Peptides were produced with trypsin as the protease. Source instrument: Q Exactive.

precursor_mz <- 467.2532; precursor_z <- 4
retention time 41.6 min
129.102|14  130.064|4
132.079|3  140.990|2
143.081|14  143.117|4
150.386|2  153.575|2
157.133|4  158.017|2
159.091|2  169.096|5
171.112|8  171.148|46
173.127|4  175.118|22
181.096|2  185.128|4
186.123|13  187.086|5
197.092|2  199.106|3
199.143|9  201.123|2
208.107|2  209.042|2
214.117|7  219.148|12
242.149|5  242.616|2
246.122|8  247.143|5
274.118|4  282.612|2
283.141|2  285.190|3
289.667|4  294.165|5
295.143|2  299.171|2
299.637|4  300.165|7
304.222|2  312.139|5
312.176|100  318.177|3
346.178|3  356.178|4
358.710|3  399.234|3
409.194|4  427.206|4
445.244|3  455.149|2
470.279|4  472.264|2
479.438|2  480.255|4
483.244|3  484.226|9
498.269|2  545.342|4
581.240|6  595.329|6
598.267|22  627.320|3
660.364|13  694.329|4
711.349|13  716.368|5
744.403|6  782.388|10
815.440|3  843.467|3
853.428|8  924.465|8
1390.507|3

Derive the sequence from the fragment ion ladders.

The precursor is at m/z 467.2532, its charge is 4+, and its neutral mass is 1864.984 Da.

From a start of water plus a proton (19.018), the y ions read from the C-terminal end:
y1 175.118: +156.100 = R
y2 312.176: +137.058 = H
y3 427.206: +115.030 = a mass that would fit D
y4 484.226: +57.020 = G
y5 598.267: +114.041 = N
y6 711.349: +113.082 = L/I
y7 782.388: +71.039 = A
y8 853.428: +71.040 = A
y9 924.465: +71.037 = A
From the last y ion up to MH+: 941.53 = an unresolved gap

b ladder, read from the N-terminal end, beginning with a proton (1.007):
b2 199.143: +198.136 = a mass that would fit V + V
b 843.467: +644.324 = an unresolved gap

Across the two ladders, b 843.467 to the complement of y 924.465: 99.07 = V

So far the sequence reads [198.136][644.324]VAAALNG[115.030]HR, with masses in place of the unread parts. Any L could be I.

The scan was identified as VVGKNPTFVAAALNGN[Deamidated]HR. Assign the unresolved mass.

The gap of 198.136 is VV, calculated 198.137.
The gap of 644.324 is GKNPTF, calculated 644.328.
The gap of 115.030 is N[Deamidated], calculated 115.027.
Peptide mass: 1864.991 Da (calculated).

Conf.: confident, 99%
What each peak is: 143.081 = internal AA | 143.117 = internal VA-CO | 157.133 = internal AL-CO | 171.112 = internal VA | 171.148 = a2 | 175.118 = y1 | 181.096 = internal PT-H2O | 185.128 = internal AL | 186.123 = internal GK | 199.106 = internal PT | 199.143 = b2 | 214.117 = internal AAA | 219.148 = internal FV-CO | 242.149 = internal VAA | 242.616 = y4++ | 247.143 = internal FV | 285.190 = internal VGK | 289.667 = b6-NH3++ | 294.165 = y2-H2O | 299.171 = internal ALN | 299.637 = y5++ | 300.165 = internal GKN | 312.176 = y2 | 318.177 = internal FVA | 346.178 = internal PTF | 356.178 = y6++ | 399.234 = internal VGKN | 409.194 = y3-H2O | 427.206 = y3 | 445.244 = internal PTFV | 484.226 = y4 | 581.240 = y5-NH3 | 598.267 = y5 | 627.320 = y12-H2O++ | 694.329 = y6-NH3 | 711.349 = y6 | 782.388 = y7 | 843.467 = b8 | 853.428 = y8 | 924.465 = y9